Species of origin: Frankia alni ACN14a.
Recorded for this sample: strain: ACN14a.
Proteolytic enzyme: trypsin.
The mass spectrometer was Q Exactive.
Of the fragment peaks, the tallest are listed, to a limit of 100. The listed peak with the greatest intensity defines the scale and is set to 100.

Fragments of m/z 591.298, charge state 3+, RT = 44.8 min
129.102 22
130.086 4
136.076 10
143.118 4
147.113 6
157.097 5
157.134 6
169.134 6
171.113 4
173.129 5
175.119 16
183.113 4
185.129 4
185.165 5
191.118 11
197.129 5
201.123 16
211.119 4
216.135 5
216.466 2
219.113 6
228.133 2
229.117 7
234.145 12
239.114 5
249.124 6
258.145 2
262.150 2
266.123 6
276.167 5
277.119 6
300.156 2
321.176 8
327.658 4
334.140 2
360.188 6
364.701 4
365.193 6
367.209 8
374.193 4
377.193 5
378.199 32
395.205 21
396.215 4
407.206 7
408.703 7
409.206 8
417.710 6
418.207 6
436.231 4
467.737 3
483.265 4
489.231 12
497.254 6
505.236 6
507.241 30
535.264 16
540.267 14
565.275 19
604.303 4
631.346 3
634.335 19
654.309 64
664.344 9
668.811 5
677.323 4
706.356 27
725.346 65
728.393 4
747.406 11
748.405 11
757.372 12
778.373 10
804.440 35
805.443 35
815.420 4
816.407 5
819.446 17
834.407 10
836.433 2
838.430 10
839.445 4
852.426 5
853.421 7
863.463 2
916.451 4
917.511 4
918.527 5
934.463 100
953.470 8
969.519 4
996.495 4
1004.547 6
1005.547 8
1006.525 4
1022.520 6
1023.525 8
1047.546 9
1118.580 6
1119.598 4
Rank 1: GVTHPVDLDIAFEGSSK
Match probability: 99%
Other contenders: nothing close
Modified residues: none
Calculated monoisotopic mass: 1770.8788 Da
Bond coverage: 12 of 16
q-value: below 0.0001
Protein match: Lipid/polyisoprenoid-binding YceI-like domain-containing protein (FRAAL1996, Q0RP88)
Position in protein: 118-134
Organism: Frankia alni
Neutral mass: 1770.872 Da
Residues the ladder does not order: G1-V2, P5-D7, L8-D9
Matched peaks: 129.102 = a_2; 130.086 = y_1-NH3; 147.113 = y_1; 157.097 = b_2; 157.134 = internal IA-CO; 169.134 = internal PV-CO; 173.129 = internal VT-CO; 183.113 = internal VT-H2O; 185.129 = internal IA; 191.118 = internal AF-CO; 197.129 = internal PV; 201.123 = internal VT; 211.119 = internal TH-CO; 216.135 = y_2-H2O; 219.113 = internal AF; 229.117 = internal DL; 234.145 = y_2; 239.114 = internal TH; 249.124 = internal FE-CO; 258.145 = b_3; 277.119 = internal FE; 300.156 = internal DIA; 321.176 = y_3; 327.658 = y_6^2; 334.140 = internal FEG; 360.188 = y_4-H2O; 367.209 = a_4; 377.193 = b_4-H2O; 378.199 = y_4; 395.205 = b_4; 467.737 = b_9^2; 489.231 = y_5-H2O; 507.241 = y_5; 540.267 = internal PVDLD; 654.309 = y_6; 706.356 = b_7; 725.346 = y_7; 838.430 = y_8; 916.451 = b_9-H2O; 934.463 = b_9; 1047.546 = b_10; 1118.580 = b_11